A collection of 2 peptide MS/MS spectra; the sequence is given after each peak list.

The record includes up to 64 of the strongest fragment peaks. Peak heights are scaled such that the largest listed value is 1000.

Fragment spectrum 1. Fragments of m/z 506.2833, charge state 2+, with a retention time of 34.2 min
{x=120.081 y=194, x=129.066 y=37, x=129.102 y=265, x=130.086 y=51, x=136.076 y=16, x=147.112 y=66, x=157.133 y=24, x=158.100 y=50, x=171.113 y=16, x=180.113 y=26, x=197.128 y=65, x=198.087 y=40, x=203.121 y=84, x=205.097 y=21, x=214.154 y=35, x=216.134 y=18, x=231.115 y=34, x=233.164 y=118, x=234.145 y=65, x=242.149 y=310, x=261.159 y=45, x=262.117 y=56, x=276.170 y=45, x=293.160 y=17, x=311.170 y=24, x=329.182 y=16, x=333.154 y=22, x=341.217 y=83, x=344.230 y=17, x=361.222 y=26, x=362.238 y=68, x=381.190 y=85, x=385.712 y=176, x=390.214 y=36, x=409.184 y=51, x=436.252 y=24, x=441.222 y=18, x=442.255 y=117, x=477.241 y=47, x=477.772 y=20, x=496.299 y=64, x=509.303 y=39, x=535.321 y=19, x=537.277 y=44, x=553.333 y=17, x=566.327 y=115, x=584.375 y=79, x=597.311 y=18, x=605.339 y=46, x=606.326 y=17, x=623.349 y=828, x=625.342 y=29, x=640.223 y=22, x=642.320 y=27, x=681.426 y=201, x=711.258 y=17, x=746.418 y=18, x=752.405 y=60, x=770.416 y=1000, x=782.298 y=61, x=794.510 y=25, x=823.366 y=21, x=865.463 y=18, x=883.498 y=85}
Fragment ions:
y1 +K: 147.112
y2 +S: 234.145
y3 +K: 362.238
y4 +F: 509.303
y5 +G: 566.327
y6 +G: 623.349
y7 +F: 770.416
y7++: 385.712
y8 +I: 883.498
y8++: 442.255
y9++ +A: 477.772
b2 +GA: 129.066
b3 +I: 242.149
y1-H2O: 129.102
y1-NH3: 130.086
y2-H2O: 216.134
y3-H2O: 344.230
y6-H2O: 605.339
y6-NH3: 606.326
y7-H2O: 752.405
a3: 214.154
internal-FG: 205.097
internal-IF-CO: 233.164
internal-IF: 261.159
internal-FGG: 262.117
internal-FK: 276.170
internal-GGFK: 390.214
internal-FGGF: 409.184
immonium F: 120.081
Proposed sequence: GAIFGGFKSK 99%
Mods: none; Chemical formula: C48H74N12O12; Monoisotopic mass: 1010.5549 Da; Precursor mass error: -2.8 ppm; Cleavages seen: 9 of 9; Protein: Alcohol dehydrogenase 1C (ADH1C, P00326); Protein positions: 317-326

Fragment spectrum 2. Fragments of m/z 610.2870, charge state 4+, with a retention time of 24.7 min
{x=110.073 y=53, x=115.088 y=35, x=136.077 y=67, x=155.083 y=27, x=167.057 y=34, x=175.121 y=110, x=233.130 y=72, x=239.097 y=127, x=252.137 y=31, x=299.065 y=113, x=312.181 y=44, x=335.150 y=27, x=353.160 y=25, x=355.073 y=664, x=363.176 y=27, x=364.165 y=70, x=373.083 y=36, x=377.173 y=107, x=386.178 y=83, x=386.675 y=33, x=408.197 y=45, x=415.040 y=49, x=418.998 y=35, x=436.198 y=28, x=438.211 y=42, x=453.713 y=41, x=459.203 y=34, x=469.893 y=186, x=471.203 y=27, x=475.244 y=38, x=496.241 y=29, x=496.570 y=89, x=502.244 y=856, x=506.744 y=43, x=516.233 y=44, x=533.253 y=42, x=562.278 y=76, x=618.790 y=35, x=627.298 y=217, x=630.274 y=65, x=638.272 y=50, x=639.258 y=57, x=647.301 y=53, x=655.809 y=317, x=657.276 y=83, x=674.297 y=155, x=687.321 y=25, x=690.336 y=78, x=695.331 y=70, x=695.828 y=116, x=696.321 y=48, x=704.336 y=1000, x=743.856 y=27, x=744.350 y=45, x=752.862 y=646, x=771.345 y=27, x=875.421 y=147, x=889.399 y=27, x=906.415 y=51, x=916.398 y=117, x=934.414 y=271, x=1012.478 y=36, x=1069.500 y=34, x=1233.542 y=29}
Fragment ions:
y1 +R: 175.121
y2 +H: 312.181
y3 +Y: 475.244
y4 +S: 562.278
y5 +Q: 690.336
y7 +GQ: 875.421
y7++: 438.211
y8 +H: 1012.478
y8++: 506.744
y9 +G: 1069.500
y11++ +PS: 627.298
y12++ +G: 655.809
y13++ +P: 704.336
y13+++: 469.893
y14++ +P: 752.862
y14+++: 502.244
b3 +QSH: 353.160
b6 +YGT: 674.297
b7 +P: 771.345
b7++: 386.178
b8 +Y: 934.414
b9++ +P: 516.233
y11-NH3++: 618.790
y12-NH3++: 647.301
y13-H2O++: 695.331
y13-NH3++: 695.828
y14-H2O++: 743.856
y14-NH3++: 744.350
b3-H2O: 335.150
b7-H2O++: 377.173
b8-H2O: 916.398
a8: 906.415
internal-PG: 155.083
internal-PPG: 252.137
internal-PSGHG: 436.198
internal-HYGT: 459.203
internal-PGPSGH: 533.253
immonium H: 110.073
immonium Y: 136.077
Proposed sequence: QSHYGTPYPPGPSGHGQQSYHR 99%
Mods: none; Chemical formula: C107H148N34O33; Monoisotopic mass: 2437.0948 Da; Precursor mass error: +9.9 ppm; Cleavages seen: 15 of 21; Protein: CREB-regulated transcription coactivator 2 (CRTC2, Q53ET0); Protein positions: 528-549

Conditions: The biological material was derived from Homo sapiens. Digestion enzyme: trypsin. Dissociation method: HCD.